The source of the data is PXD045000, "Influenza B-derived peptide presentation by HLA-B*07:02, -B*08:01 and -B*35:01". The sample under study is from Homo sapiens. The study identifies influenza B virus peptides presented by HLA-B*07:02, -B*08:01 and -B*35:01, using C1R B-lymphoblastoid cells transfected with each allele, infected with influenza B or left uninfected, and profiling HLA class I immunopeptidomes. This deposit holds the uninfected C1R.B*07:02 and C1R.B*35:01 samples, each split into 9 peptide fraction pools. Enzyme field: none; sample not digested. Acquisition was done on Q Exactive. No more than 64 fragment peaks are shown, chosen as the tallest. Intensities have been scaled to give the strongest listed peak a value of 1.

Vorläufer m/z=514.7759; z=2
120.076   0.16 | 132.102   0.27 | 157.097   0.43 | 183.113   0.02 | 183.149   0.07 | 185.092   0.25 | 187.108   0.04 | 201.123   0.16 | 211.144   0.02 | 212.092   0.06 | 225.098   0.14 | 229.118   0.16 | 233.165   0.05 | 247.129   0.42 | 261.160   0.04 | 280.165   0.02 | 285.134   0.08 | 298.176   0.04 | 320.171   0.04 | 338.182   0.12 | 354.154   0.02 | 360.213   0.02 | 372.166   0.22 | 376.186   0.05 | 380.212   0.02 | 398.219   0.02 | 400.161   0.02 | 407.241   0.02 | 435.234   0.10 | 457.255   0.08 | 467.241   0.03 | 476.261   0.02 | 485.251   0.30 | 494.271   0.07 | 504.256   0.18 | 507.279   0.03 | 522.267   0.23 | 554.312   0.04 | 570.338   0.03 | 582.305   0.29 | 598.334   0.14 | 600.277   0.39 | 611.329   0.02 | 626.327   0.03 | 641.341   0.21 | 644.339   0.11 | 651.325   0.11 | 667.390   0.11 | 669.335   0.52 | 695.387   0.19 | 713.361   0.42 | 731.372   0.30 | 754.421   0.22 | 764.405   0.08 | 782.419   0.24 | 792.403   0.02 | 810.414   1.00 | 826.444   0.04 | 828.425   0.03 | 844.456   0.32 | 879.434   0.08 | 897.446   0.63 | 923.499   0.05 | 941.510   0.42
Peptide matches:
- SPISHFLDL | 99%
Mods: none
Calculated mass: 1027.5338 Da
Error: +3.3 ppm
Bond coverage: 8 of 8
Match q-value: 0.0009
Neutral mass: 1027.537 Da
Matched peaks:
- y1, 132.102
- a2, 157.097
- int. IS-H2O, 183.113
- int. PI-CO, 183.149
- b2, 185.092
- int. IS, 201.123
- int. PI, 211.144
- int. SH, 225.098
- y2-H2O, 229.118
- int. FL-CO, 233.165
- y2, 247.129
- int. FL, 261.160
- b3-H2O, 280.165
- int. HF, 285.134
- b3, 298.176
- int. ISH-H2O, 320.171
- int. ISH, 338.182
- int. SHF-H2O, 354.154
- y3, 360.213
- int. SHF, 372.166
- int. FLD, 376.186
- int. HFL, 398.219
- int. PISH, 435.234
- int. ISHF, 485.251
- a5, 494.271
- b5-H2O, 504.256
- y4, 507.279
- b5, 522.267
- int. PISHF, 582.305
- y5-H2O, 626.327
- a6, 641.341
- y5, 644.339
- b6-H2O, 651.325
- b6, 669.335
- int. PISHFL, 695.387
- y6-H2O, 713.361
- y6, 731.372
- a7, 754.421
- b7-H2O, 764.405
- b7, 782.419
- y7-H2O, 826.444
- y7, 844.456
- b8-H2O, 879.434
- b8, 897.446
- y8-H2O, 923.499
- y8, 941.510